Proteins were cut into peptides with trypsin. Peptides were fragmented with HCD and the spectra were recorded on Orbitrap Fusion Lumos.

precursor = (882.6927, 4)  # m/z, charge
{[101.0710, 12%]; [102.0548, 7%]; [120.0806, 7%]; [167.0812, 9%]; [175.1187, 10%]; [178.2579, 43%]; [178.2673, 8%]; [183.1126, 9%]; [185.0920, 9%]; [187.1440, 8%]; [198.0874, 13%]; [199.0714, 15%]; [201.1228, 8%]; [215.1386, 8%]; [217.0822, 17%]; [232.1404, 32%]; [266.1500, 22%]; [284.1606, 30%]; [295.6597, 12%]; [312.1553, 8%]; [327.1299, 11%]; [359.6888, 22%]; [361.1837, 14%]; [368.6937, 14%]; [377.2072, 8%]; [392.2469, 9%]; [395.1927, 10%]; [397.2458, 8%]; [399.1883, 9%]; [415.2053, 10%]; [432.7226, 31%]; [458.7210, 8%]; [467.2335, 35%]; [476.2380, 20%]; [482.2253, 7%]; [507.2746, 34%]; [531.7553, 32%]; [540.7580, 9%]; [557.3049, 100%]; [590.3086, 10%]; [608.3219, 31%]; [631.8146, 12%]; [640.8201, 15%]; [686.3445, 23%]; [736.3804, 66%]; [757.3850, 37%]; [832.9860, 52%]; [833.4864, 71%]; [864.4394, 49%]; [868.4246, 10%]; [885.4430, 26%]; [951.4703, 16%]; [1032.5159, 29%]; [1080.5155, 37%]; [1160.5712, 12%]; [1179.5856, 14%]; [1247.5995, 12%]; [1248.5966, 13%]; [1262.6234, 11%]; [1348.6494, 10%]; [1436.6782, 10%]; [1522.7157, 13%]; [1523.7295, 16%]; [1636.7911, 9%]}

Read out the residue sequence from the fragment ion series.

Precursor at m/z 882.6927 and 4+, hence neutral mass 3526.742 Da.

y series (read from the C-terminus; start 19.018, water plus a proton):
y1 175.1187: +156.1009 = R
y2 232.1404: +57.0217 = G
y3 361.1837: +129.0433 = E
y5 557.3049: +196.1212 = a gap consistent with P + V
y6 686.3445: +129.0396 = E
y7 757.3850: +71.0405 = A
y8 885.4430: +128.0580 = Q
y9 1032.5159: +147.0729 = F
y10 1160.5712: +128.0553 = Q
y11 1247.5995: +87.0283 = S
y12 1348.6494: +101.0499 = T
y14 1522.7157: +174.0663 = perhaps S + S
Last y ion to whole peptide (MH+): 2005.03 = residues not identified by this step

Reading the b ions from the N-terminus, with a proton (1.007) as the start:
b1 392.2469: +391.2396 = S with the terminal +304.21
b2 507.2746: +115.0277 = D
b3 608.3219: +101.0473 = T
b4 736.3804: +128.0585 = Q
b5 864.4394: +128.0590 = Q
b6 951.4703: +87.0309 = S
b7 1080.5155: +129.0452 = E
b8 1179.5856: +99.0701 = V

The complement of y 1522.7157 lies 826.45 from b 1179.5856: residues not identified by this step

Result: (tmtpro)-SDTQQSEV[826.45 Da][174.0663 Da]TSQFQAE[196.1212 Da]EGR, incomplete where a mass is shown.

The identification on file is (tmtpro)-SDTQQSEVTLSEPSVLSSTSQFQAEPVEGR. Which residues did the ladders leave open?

TLSEPSVL weighs 826.444, for the gap of 826.45.
SS weighs 174.064, for the gap of 174.0663.
PV weighs 196.121, for the gap of 196.1212.
Total: 3526.724 Da calculated, 3526.742 Da from the precursor.

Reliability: near certain, 99%
Ions assigned: 101.0710: imm(Q) | 102.0548: imm(E) | 120.0806: imm(F) | 167.0812: int PS-H2O | 175.1187: y1 | 183.1126: int VT-H2O | 185.0920: int PS | 187.1440: int TL-CO | 199.0714: int DT-H2O | 201.1228: int VT | 215.1386: int TL | 217.0822: int DT | 232.1404: y2 | 266.1500: int PSV-H2O | 284.1606: int PSV | 361.1837: y3 | 392.2469: b1 | 397.2458: int PSVL | 507.2746: b2 | 557.3049: y5 | 590.3086: b3-H2O | 608.3219: b3 | 686.3445: y6 | 736.3804: b4 | 757.3850: y7 | 864.4394: b5 | 868.4246: y8-NH3 | 885.4430: y8 | 951.4703: b6 | 1032.5159: y9 | 1080.5155: b7 | 1160.5712: y10 | 1179.5856: b8 | 1247.5995: y11 | 1248.5966: y11 M+1 | 1262.6234: b9-H2O | 1348.6494: y12 | 1522.7157: y14 | 1523.7295: y14 M+1